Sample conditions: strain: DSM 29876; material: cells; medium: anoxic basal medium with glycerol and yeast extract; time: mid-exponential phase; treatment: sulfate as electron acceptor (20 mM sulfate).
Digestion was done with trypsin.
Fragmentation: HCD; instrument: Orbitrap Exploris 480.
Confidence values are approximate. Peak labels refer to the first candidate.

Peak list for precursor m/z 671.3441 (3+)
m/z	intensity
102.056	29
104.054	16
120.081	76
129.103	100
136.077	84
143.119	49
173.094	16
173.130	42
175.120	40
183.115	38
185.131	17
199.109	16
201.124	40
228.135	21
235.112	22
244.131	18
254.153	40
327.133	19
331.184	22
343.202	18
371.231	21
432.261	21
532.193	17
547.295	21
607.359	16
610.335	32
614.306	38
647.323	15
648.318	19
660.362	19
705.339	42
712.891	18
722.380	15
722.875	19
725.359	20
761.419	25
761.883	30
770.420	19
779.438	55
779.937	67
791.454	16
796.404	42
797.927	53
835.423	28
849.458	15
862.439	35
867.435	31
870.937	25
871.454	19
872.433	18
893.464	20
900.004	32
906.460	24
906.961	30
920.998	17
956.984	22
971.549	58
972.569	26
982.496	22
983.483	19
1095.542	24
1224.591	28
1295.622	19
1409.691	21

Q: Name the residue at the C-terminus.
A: Arginine, i.e. R.

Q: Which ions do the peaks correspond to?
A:
175.120 → y1 +R
610.335 → y5
725.359 → y6 +D
796.404 → y7 +A
867.435 → y8 +A
1095.542 → y10 +DL
1224.591 → y11 +E
1295.622 → y12 +A
648.318 → y12^2+
1409.691 → y13 +N
705.339 → y13^2+
761.883 → y14^2+ +L
835.423 → y15^2+ +F
870.937 → y16^2+ +A
906.460 → y17^2+ +A
956.984 → y18^2+ +T
201.124 → b2 +VT
343.202 → b4 +AA
862.439 → y16-17^2+
183.115 → b2-18
254.153 → b3-18
770.420 → b8-18
173.130 → a2
173.094 → int TA
185.131 → int LA
228.135 → int LN
244.131 → int TAA
102.056 → Imm-E
120.081 → Imm-F
136.077 → Imm-Y
906.961 → y17^2+ isotope

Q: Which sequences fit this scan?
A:
1. VTAAFLNAEDLAADYGSKR: very strong, 99%

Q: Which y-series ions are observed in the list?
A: y1, y5, y6, y7, y8, y10, y11, y12, y13, y14, y15, y16, y17 and y18.

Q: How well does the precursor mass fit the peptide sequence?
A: The expected m/z is 671.3410, making the error +4.7 ppm.

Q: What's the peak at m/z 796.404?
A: The peak at m/z 796.404 is the ion y7, which here means the last 7 residues (ADYGSKR), charge 1+.

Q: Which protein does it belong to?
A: Citrate lyase beta subunit-like (DEACI_2622, A0A8S0WZH4), residues 147 to 165.